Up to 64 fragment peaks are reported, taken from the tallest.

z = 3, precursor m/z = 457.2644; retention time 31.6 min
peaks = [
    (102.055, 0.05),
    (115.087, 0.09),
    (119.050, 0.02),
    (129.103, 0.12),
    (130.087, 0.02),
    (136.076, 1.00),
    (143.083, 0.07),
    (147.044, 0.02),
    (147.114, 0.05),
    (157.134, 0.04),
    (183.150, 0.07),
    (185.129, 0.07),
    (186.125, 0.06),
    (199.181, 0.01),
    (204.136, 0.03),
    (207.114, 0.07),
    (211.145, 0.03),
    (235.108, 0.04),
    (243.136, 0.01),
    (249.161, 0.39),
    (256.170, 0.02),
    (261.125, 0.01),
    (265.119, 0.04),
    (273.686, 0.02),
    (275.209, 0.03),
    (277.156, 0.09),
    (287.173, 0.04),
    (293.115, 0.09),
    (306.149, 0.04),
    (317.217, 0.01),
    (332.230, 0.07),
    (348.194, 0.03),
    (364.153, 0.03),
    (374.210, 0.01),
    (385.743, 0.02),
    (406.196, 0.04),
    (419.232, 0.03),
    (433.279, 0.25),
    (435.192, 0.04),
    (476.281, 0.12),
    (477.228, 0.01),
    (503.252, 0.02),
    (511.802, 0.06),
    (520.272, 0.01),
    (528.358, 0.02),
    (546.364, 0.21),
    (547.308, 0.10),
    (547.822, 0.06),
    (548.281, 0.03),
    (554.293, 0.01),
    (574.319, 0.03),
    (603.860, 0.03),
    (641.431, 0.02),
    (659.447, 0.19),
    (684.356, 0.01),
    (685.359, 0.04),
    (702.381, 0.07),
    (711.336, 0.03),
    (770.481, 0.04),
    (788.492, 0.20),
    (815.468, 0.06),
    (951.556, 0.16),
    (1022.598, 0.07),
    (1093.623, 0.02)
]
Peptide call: YLAAYELLTGKK
Confidence in the match: 99%
Competing matches: n/a
PTMs: none
Molecular formula: C65H104N14O18
Precursor mass error: +4.4 ppm
Share of listed intensity explained: 85%
Backbone bonds with an ion: 11 of 11
Peak identities: 136.08 immonium Y, 249.16 a2, 433.28 y4, 546.36 y5, 788.49 y7, 659.45 y6, 951.56 y8, 129.10 y1-H2O, 476.28 y8 2+, 277.16 b2, 115.09 int(AA-CO), 293.12 int(YE), 143.08 int(AA), 207.11 int(AY-CO), 1022.60 y9, 185.13 int(LA), 332.23 y3, 511.80 y9 2+, 186.13 int(GK), 147.11 y1, 102.06 immonium E, 287.17 int(TGK), 770.48 y7-H2O, 435.19 int(AAYE), 157.13 int(LA-CO), 306.15 int(AAY), 406.20 int(YEL), 265.12 int(YE-CO), 235.11 int(AY), 419.23 b4, 348.19 b3, 364.15 int(AYE), 711.34 b6, 275.21 y2, 603.86 y11 2+, 1093.62 y10, 130.09 y1-NH3, 273.69 y5 2+, 528.36 y5-H2O, 385.74 y7-H2O 2+, 641.43 y6-H2O, 243.14 int(EL)

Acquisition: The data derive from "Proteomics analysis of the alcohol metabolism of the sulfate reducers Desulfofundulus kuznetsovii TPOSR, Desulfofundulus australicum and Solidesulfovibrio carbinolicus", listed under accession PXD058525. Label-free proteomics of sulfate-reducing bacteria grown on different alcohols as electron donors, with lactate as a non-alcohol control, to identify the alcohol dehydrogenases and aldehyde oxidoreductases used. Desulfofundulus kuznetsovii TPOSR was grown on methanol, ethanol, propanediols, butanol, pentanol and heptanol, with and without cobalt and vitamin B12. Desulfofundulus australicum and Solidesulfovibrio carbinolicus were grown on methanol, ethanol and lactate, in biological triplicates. Conditions of this sample: material: cells; genotype: wild type; treatment: electron donor: methanol; dose: 20 mM; medium: sulfate basal medium with cobalt and vitamin B12; time: mid-exponential phase. The proteins had been digested by trypsin. Recorded with HCD fragmentation (instrument: Orbitrap Exploris 480).